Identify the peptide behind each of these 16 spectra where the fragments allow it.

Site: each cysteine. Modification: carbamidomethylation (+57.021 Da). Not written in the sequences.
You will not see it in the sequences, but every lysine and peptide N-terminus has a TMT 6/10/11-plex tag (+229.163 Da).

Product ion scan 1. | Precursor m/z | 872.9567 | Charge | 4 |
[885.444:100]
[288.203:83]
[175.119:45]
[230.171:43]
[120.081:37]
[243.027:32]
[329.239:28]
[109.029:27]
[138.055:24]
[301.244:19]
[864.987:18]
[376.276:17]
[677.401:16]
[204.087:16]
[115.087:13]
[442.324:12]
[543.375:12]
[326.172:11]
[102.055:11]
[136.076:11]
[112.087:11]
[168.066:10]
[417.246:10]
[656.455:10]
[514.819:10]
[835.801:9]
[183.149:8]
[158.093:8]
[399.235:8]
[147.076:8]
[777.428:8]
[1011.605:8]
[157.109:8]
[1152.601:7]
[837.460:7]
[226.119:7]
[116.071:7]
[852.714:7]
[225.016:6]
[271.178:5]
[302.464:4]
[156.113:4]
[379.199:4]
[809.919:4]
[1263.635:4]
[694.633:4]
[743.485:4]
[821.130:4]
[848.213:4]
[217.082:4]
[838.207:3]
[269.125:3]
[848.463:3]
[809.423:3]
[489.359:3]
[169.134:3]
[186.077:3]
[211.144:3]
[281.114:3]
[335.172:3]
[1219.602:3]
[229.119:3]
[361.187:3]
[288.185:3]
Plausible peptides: unknown
Precursor neutral mass: 3487.798 Da

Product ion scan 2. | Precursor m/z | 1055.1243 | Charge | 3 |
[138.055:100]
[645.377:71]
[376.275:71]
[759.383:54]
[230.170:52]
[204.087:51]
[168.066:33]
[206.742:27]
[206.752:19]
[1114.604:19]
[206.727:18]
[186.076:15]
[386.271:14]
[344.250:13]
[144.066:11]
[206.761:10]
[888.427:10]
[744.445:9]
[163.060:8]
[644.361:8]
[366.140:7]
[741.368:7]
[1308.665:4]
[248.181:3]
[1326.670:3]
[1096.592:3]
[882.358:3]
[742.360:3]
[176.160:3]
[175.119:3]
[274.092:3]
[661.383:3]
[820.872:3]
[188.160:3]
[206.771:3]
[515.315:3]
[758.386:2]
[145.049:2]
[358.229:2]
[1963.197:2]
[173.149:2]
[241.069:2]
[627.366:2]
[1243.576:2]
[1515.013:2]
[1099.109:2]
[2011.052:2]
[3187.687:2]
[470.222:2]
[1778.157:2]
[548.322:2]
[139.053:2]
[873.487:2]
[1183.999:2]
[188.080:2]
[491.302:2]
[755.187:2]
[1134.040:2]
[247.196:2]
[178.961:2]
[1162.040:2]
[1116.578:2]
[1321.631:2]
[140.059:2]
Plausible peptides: no peptide assigned
Precursor neutral mass: 3162.351 Da

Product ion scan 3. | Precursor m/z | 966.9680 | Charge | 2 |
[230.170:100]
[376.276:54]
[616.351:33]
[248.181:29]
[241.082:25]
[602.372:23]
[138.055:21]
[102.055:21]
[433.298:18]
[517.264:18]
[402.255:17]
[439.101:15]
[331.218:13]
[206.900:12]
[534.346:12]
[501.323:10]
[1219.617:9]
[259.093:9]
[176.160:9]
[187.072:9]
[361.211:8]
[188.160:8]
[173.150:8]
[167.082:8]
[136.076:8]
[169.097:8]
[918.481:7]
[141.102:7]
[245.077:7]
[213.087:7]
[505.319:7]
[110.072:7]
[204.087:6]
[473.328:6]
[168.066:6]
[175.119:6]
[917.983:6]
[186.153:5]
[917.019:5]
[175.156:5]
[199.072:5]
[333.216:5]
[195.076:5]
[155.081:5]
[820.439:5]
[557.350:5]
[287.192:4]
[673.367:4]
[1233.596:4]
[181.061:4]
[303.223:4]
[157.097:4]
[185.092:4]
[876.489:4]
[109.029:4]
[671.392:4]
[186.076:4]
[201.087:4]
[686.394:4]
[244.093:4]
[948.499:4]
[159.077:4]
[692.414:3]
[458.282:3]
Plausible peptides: {"TAVDGFQSES(ph)PEK": 0.85, "TAVDGFQS(ph)ESPEK": 0.15}
Localization is not certain.
Mods: phosphorylation on S10
Explained intensity: 48%
Protein match: Chromodomain Y-like protein (CDYL, Q9Y232)
Precursor neutral mass: 1931.921 Da
Ion assignments, taking the likeliest candidate:
ion	m/z
whole tag	230.17
y1	376.28
b4	616.35
y3	602.37
imm. E	102.06
b2	402.26
b1	331.22
b3	501.32
y9-H3PO4	1219.62
prec-H3PO4²⁺+i	918.48
y2	505.32
a3	473.33
prec-H3PO4²⁺	917.98
b6	820.44
b5	673.37
b10-H3PO4	1233.60
a1	303.22
y4-H3PO4	671.39
b7	948.50

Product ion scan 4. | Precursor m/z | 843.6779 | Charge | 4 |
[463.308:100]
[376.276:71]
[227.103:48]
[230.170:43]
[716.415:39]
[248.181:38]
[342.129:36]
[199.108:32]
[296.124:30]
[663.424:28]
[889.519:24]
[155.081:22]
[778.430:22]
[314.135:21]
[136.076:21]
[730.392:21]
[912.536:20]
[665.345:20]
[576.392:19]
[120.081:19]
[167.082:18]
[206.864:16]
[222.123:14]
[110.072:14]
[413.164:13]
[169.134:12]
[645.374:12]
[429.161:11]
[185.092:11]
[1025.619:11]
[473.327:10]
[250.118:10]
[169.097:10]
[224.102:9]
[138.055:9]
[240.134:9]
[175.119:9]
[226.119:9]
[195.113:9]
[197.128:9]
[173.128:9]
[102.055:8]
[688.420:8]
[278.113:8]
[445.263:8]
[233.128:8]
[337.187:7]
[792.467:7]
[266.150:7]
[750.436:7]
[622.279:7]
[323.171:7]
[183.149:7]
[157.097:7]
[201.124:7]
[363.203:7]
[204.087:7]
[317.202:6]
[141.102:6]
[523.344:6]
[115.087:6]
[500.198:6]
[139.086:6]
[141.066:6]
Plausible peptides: unassigned
Precursor neutral mass: 3370.682 Da

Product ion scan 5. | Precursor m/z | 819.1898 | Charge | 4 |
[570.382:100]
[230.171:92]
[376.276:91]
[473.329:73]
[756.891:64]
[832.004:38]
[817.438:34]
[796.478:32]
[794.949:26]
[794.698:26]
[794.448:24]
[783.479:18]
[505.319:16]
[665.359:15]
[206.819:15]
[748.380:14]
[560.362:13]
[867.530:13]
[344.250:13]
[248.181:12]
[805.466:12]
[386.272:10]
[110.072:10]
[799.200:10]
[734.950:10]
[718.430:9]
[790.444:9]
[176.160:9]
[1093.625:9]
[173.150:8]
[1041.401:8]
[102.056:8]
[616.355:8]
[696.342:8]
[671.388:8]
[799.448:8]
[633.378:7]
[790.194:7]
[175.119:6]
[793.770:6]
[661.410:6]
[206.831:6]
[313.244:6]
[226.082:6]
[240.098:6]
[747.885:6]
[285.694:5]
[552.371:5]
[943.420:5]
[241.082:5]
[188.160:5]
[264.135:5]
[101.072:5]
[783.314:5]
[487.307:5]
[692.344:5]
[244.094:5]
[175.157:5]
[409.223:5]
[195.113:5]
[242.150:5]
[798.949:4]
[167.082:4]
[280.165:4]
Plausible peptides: no peptide assigned
Precursor neutral mass: 3272.730 Da

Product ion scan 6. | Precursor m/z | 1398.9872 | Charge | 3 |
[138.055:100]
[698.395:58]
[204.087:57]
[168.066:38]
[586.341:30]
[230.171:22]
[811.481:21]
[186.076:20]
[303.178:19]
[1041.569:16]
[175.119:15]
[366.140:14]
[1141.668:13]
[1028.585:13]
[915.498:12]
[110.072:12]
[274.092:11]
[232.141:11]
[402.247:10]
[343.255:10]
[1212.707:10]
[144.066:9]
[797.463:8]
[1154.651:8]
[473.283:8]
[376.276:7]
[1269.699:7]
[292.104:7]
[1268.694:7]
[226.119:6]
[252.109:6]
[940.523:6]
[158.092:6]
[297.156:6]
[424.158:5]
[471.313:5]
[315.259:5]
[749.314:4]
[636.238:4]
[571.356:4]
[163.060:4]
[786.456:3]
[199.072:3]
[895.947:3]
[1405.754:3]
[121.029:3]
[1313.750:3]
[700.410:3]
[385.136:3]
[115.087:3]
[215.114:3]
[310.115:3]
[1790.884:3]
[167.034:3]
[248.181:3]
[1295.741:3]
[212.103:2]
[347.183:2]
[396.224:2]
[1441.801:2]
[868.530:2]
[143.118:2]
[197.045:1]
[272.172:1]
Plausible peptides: {"LQDISELLATGAGLS(ph)ES(ph)EAEPDGDHNITELPQAVAGR isolated at M+2": 0.65, "LQDISELLATGAGLS(ph)ES(ph)EAEPDGDHN(deam)ITELPQAVAGR isolated at M+1": 0.30}
A deamidated peptide is hard to tell from a heavier isotope of the unmodified one.
Protein match: Suppressor of SWI4 1 homolog (PPAN, Q9NQ55)
Precursor neutral mass: 4193.940 Da (M+2 peak)
Ion assignments, taking the likeliest candidate:
ion	m/z
y7	698.40
b3	586.34
whole tag	230.17
y8	811.48
y3	303.18
y10	1041.57
y1	175.12
b8	1141.67
b7	1028.59
b6	915.50
imm. H	110.07
y2	232.14
y4	402.25
b1	343.26
b9	1212.71
y11	1154.65
y5	473.28
y12+i	1269.70
y12	1268.69
int. PQ	226.12
int. HN	252.11
y9	940.52
y1-NH3	158.09
int. PQA	297.16
int. GDHN	424.16
b2	471.31
a1	315.26
int. PDGDHN	636.24
b5	786.46
y13	1405.75
b10	1313.75
int. PDGD	385.14
y2-NH3	215.11
int. GDH	310.12
b10-H2O	1295.74
int. PQAV	396.22
b12	1441.80

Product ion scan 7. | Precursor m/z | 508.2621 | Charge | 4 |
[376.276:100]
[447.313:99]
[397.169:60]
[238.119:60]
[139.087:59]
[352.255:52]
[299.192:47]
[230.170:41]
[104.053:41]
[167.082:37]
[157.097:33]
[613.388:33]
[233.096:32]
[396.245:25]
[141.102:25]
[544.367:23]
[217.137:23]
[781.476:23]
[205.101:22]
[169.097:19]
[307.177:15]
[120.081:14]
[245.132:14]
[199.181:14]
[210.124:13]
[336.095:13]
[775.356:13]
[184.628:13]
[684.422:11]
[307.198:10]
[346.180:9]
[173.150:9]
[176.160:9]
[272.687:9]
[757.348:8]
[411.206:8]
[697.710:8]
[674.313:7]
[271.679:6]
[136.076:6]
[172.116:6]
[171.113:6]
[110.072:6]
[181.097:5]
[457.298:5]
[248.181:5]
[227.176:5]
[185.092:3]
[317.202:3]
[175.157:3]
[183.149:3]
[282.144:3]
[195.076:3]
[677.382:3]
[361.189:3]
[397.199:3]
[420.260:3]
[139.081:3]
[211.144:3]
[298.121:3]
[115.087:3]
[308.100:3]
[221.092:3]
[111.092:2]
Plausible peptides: no reliable match
Precursor neutral mass: 2029.019 Da

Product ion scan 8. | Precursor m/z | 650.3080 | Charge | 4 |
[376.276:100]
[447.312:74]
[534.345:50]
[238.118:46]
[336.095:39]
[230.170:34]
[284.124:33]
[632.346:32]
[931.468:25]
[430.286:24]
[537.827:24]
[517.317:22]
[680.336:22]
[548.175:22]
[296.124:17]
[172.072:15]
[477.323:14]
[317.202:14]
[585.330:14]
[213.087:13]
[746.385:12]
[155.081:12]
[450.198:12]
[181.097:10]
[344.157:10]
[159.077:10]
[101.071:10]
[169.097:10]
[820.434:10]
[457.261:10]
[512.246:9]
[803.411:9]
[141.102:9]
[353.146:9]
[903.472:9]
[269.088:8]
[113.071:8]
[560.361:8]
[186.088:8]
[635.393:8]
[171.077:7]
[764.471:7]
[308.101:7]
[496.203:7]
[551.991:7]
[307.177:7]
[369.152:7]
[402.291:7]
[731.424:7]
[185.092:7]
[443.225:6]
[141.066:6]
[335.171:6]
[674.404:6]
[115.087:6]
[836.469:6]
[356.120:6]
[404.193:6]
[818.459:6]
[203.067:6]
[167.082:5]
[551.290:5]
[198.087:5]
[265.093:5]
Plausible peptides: {"SLSDNGQPGT(ph)PDPADSGGTSAK isolated at M+1": 0.55, "SLSDNGQPGTPDPADS(ph)GGTSAK isolated at M+1": 0.35, "SLSDNGQPGTPDPADSGGT(ph)SAK isolated at M+1": 0.10}
Localization is not certain.
Protein match: Small subunit processome component 20 homolog (UTP20, O75691)
Precursor neutral mass: 2597.203 Da (M+1 peak)
Ion assignments, taking the likeliest candidate:
ion	m/z
y1	376.28
y2	447.31
y3	534.35
int. PGT(ph)	336.10
whole tag	230.17
int. DPA	284.12
b4	632.35
b7	931.47
b2	430.29
b3	517.32
int. PGT(ph)PD	548.18
int. NG	172.07
b1	317.20
int. PD	213.09
b5	746.39
int. PG	155.08
int. GT	159.08
imm. Q	101.07
int. PA	169.10
b6	803.41
int. PA-CO	141.10
a7	903.47
int. GQ	186.09
y4	635.39
int. PDPAD	496.20
a2	402.29
y6-H2O	731.42
int. PD-CO	185.09
int. GT-H2O	141.07
y5-H2O	674.40
y7	836.47
y7-H2O	818.46
int. SD	203.07
y10-H2O²⁺	551.29

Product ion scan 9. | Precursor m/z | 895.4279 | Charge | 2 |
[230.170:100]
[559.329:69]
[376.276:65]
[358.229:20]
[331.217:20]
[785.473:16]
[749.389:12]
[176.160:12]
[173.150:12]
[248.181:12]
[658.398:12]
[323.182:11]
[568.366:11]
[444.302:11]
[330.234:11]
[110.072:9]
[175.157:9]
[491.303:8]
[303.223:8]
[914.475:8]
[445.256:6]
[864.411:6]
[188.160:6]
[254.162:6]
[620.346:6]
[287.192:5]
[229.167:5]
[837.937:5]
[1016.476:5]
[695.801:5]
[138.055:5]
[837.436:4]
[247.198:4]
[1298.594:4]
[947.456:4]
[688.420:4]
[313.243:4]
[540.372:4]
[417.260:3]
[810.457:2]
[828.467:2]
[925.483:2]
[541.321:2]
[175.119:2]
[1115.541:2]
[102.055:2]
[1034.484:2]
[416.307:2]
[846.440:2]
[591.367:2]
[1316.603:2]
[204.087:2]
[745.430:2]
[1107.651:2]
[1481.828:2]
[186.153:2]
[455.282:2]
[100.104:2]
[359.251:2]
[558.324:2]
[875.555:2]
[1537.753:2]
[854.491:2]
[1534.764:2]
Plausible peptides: {"TLDVST(ph)DEEDK": 0.95}
Mods: phosphorylation on T6
Explained intensity: 59%
Protein match: Intron Large complex component GCFC2 (GCFC2, P16383)
Precursor neutral mass: 1788.841 Da
Ion assignments:
ion	m/z
whole tag	230.17
b3	559.33
y1	376.28
b1	331.22
y4	749.39
b4	658.40
b2	444.30
y2	491.30
a1	303.22
y5	864.41
y3	620.35
y6-H3PO4	947.46
b6-H3PO4	828.47
b3-H2O	541.32
imm. E	102.06
y7-H3PO4	1034.48
a2	416.31
prec-H3PO4²⁺	846.44
b10-H3PO4	1316.60
b5	745.43
y1-NH3	359.25

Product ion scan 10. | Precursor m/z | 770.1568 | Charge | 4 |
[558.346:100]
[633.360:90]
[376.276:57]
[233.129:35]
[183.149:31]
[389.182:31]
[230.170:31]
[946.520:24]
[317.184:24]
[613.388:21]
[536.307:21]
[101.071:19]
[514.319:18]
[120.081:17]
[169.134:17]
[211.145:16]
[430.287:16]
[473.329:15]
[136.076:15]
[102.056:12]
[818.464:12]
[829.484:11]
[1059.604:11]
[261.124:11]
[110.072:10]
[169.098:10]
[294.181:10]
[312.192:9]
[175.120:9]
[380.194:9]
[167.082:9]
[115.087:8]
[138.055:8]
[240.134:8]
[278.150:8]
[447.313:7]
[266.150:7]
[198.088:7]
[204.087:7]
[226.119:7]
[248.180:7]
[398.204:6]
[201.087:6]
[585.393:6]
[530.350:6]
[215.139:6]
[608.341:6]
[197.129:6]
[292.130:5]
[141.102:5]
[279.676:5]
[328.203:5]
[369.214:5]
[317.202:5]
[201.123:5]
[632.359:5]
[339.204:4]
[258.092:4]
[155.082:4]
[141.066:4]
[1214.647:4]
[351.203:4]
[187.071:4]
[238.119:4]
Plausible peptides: unassigned
Precursor neutral mass: 3076.598 Da

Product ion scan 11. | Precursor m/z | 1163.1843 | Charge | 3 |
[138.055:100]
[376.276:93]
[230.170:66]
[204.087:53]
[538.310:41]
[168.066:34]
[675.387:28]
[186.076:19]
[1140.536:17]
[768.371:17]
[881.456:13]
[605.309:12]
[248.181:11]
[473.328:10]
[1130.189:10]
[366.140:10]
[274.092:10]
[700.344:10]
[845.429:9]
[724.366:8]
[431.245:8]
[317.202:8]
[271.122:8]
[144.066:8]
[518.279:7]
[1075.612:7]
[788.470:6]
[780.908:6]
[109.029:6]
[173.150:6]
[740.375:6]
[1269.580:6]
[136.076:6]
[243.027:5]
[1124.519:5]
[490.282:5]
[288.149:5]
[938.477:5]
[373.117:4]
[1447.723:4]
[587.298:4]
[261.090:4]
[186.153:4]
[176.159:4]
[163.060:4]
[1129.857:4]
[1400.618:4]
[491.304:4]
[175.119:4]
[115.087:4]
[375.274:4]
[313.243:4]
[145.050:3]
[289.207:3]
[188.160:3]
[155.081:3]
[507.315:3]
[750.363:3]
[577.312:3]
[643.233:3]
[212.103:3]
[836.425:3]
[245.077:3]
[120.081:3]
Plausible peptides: {"SNSSYLGSDEMGS(ph)GDELPCDMRIPSDK isolated at M+2": 0.99}
Mods: phosphorylation on S13
Explained intensity: 56%
Protein match: Phosphatidylinositol 3,4,5-trisphosphate-dependent Rac exchanger 1 protein (PREX1, Q8TCU6)
Precursor neutral mass: 3486.531 Da (M+2 peak)
Ion assignments:
ion	m/z
y1	376.28
whole tag	230.17
y7²⁺	538.31
y4	675.39
b9	1140.54
b5	768.37
b6	881.46
b4	605.31
prec-H3PO4³⁺+i	1130.19
y12²⁺	845.43
y10²⁺	724.37
b2	431.25
b1	317.20
b3	518.28
y7	1075.61
y5	788.47
y11²⁺	780.91
a5	740.38
b10	1269.58
imm. Y	136.08
y18-H3PO4²⁺	1124.52
a3	490.28
int. MR	288.15
b7	938.48
int. PCD	373.12
y10	1447.72
b4-H2O	587.30
int. EM	261.09
prec-H3PO4³⁺	1129.86
b11	1400.62
y2	491.30
a1	289.21
b5-H2O	750.36
a4	577.31
y12-H2O²⁺	836.43
int. DE	245.08

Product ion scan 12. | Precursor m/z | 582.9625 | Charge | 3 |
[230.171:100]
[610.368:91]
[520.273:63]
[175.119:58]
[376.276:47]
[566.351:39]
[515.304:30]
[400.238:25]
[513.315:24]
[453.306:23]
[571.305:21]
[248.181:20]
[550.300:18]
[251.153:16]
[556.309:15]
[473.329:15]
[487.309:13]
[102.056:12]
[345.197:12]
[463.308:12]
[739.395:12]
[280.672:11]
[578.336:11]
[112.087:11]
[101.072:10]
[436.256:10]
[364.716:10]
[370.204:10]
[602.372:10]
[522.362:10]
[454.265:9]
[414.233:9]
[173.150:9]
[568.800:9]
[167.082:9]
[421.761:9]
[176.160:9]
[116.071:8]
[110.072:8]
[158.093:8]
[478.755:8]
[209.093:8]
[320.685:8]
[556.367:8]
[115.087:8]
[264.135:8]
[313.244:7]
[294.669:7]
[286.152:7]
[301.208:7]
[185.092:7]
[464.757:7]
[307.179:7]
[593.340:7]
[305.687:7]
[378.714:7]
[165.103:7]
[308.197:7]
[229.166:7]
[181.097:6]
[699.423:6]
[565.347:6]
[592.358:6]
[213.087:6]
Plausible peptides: {"DRSPAAET(ph)PPLQR": 0.99}
Mods: phosphorylation on T8
Explained intensity: 54%
Protein match: Epidermal growth factor receptor kinase substrate 8-like protein 1 (EPS8L1, Q8TE68)
Precursor neutral mass: 1745.866 Da
Ion assignments:
ion	m/z
whole tag	230.17
y5	610.37
b8-H3PO4²⁺	520.27
y1	175.12
y4	513.32
b3-NH3	571.31
prec-H3PO4³⁺	550.30
b2²⁺	251.15
imm. E	102.06
b1	345.20
b5-NH3	739.40
imm. R-NH3	112.09
imm. Q	101.07
int. PPLQ	436.26
b5-NH3²⁺	370.20
b6²⁺	414.23
b9-H3PO4²⁺	568.80
y1-NH3	158.09
b7²⁺	478.76
b3²⁺	294.67
y2-NH3	286.15
y5-NH3	593.34
y5²⁺	305.69
b5²⁺	378.71
int. PPL	308.20

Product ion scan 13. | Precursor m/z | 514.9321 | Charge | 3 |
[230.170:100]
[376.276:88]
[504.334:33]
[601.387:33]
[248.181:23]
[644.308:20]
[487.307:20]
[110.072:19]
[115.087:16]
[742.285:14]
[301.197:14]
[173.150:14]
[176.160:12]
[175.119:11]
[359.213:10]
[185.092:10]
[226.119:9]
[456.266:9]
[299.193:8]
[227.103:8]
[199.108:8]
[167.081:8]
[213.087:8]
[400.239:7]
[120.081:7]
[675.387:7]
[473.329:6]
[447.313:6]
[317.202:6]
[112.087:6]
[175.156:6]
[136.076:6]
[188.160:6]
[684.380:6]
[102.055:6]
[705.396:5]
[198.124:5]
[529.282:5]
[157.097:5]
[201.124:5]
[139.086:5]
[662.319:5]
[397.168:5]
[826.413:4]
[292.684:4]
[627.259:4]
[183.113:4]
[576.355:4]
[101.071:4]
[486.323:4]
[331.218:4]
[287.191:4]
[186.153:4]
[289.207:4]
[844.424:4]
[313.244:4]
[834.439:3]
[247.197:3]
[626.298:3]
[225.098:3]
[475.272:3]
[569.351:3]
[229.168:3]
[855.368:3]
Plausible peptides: {"ST(ph)EDLSPQK": 0.50, "S(ph)TEDLSPQK": 0.45}
Localization is not certain.
Protein match: Erbin (ERBIN, Q96RT1)
Precursor neutral mass: 1541.774 Da
Ion assignments, taking the likeliest candidate:
ion	m/z
whole tag	230.17
y1	376.28
y2	504.33
y3	601.39
b4-H3PO4	644.31
y2-NH3	487.31
b4	742.29
y3²⁺	301.20
b2-H3PO4	400.24
b1	317.20
imm. E	102.06
b3-H3PO4	529.28
y3-NH3²⁺	292.68
b3	627.26
imm. Q	101.07
y2-H2O	486.32
a1	289.21
b6-H3PO4	844.42
b5	855.37

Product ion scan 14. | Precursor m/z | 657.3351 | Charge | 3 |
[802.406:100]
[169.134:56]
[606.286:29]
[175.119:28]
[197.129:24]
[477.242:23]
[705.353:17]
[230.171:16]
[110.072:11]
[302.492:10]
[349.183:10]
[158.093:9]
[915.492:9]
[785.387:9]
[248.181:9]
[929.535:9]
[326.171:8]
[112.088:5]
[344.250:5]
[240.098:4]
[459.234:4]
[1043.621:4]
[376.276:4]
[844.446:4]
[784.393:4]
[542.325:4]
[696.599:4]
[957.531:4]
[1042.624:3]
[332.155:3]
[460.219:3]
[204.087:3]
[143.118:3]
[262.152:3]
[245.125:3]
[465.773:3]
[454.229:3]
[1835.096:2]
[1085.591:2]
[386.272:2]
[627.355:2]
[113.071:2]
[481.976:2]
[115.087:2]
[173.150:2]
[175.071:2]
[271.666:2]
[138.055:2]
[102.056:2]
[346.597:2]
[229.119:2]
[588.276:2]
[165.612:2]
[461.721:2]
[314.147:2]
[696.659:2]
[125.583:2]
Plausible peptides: {"RSS(ph)GTSGLLPVEQSSR": 0.45, "RS(ph)SGTSGLLPVEQSSR": 0.35, "RSSGTS(ph)GLLPVEQSSR": 0.10, "RSSGT(ph)SGLLPVEQSSR": 0.05}
Localization is not certain.
Protein match: cGMP-inhibited 3',5'-cyclic phosphodiesterase 3B (PDE3B, Q13370)
Precursor neutral mass: 1968.983 Da
Ion assignments, taking the likeliest candidate:
ion	m/z
y7	802.41
int. PV-CO	169.13
y5	606.29
y1	175.12
int. PV	197.13
y4	477.24
y6	705.35
whole tag	230.17
y3	349.18
y1-NH3	158.09
y8	915.49
y7-NH3	785.39
int. PVE	326.17
imm. R-NH3	112.09
y4-H2O	459.23
b7-H3PO4	844.45
y7-H2O	784.39
b3-H3PO4	542.33
b8-H3PO4	957.53
y3-NH3	332.16
y4-NH3	460.22
y2	262.15
y2-NH3	245.13
int. PVEQ	454.23
y10	1085.59
b1	386.27
int. SS	175.07
b3-H3PO4²⁺	271.67
imm. E	102.06
int. VE	229.12
y5-H2O	588.28

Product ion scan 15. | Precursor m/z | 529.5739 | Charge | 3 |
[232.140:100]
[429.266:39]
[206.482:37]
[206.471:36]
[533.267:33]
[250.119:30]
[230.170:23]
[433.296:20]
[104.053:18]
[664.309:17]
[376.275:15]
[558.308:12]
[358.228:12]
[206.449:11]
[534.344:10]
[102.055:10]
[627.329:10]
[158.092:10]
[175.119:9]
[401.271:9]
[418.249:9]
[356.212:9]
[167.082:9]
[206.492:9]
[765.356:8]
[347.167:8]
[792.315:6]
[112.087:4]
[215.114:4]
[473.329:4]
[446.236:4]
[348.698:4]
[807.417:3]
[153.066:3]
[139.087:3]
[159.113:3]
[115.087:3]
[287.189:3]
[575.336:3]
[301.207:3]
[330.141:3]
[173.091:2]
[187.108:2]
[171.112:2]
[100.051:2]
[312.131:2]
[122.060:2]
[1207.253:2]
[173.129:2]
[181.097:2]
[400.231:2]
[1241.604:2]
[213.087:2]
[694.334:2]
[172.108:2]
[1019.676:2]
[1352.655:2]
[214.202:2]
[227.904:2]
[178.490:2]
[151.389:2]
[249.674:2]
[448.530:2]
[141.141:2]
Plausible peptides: {"AGAES(ph)PTMSVDGR": 0.98}
Mods: phosphorylation on S5
Explained intensity: 56%
Protein match: Zinc finger protein 217 (ZNF217, O75362)
Precursor neutral mass: 1585.700 Da
Ion assignments:
ion	m/z
y2	232.14
b3	429.27
y5	533.27
whole tag	230.17
imm. M	104.05
y6	664.31
b4	558.31
b2	358.23
imm. E	102.06
b5-H3PO4	627.33
y1-NH3	158.09
y1	175.12
a3	401.27
y7	765.36
y3	347.17
imm. R-NH3	112.09
y2-NH3	215.11
y4	446.24
int. SV-CO	159.11
b1	301.21
y3-NH3	330.14
int. SV	187.11

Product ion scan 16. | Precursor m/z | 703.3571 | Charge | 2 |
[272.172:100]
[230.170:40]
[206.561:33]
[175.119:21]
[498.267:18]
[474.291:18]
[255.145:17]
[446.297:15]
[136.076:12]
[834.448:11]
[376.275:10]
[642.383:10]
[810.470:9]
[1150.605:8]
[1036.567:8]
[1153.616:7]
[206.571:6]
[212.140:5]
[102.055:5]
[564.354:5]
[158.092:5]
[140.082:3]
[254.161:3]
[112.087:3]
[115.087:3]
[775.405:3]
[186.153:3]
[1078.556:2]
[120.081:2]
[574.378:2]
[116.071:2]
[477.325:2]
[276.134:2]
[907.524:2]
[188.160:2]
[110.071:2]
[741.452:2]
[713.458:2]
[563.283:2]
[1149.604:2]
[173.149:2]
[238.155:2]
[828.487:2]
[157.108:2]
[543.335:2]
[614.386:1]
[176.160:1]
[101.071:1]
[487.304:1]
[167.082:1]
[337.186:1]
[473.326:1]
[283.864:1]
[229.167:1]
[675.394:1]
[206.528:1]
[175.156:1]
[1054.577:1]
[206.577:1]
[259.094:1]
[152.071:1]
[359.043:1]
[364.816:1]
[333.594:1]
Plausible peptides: {"PFPAVS(ph)PEPR": 0.99}
Mods: phosphorylation on S6
Explained intensity: 67%
Protein match: Chromosome alignment-maintaining phosphoprotein 1 (CHAMP1, Q96JM3)
Precursor neutral mass: 1404.700 Da
Ion assignments:
ion	m/z
y2	272.17
whole tag	230.17
y1	175.12
y4	498.27
b2	474.29
y2-NH3	255.15
a2	446.30
y8-H3PO4	834.45
b4	642.38
b6-H3PO4	810.47
b8-H3PO4	1036.57
imm. E	102.06
y1-NH3	158.09
y2-H2O	254.16
imm. R-NH3	112.09
imm. F	120.08
b7-H3PO4	907.52
b5	741.45
a5	713.46
y1-H2O	157.11
a4	614.39

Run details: Sampled organism(s): Homo sapiens. Cells digested with trypsin, TMT-labelled, phosphopeptide-enriched and fractionated; LC-MS/MS on a Q Exactive. The instrument was Q Exactive.